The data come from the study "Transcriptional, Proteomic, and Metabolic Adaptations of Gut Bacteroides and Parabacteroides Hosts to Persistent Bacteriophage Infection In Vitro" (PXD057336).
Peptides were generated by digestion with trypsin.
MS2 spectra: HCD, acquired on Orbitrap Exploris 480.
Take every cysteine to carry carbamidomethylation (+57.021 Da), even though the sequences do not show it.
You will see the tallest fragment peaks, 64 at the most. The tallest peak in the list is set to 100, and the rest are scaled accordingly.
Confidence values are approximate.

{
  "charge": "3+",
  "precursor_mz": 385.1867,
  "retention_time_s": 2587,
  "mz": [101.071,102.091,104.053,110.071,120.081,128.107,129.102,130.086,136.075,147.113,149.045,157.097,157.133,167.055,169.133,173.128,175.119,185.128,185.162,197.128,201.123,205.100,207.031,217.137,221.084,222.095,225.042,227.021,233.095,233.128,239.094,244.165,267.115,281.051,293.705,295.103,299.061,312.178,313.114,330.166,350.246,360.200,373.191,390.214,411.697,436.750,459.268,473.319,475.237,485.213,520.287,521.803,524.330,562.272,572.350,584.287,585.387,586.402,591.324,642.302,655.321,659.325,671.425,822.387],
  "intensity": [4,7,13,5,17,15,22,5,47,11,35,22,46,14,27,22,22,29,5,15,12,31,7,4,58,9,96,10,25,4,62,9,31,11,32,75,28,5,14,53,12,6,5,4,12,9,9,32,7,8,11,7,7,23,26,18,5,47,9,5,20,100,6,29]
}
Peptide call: VTMYPSYHR (confident)
Chemical formula: C52H76N14O14S
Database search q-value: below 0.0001
Neutral mass: 1152.538 Da
Annotation:
175.119	y1 +R
312.178	y2 +H
475.237	y3 +Y
562.272	y4 +S
659.325	y5 +P
330.166	y5++
822.387	y6 +Y
411.697	y6++
201.123	b2 +VT
642.302	y5-NH3
173.128	a2
485.213	internal PSYH
104.053	imm M
110.071	imm H
136.075	imm Y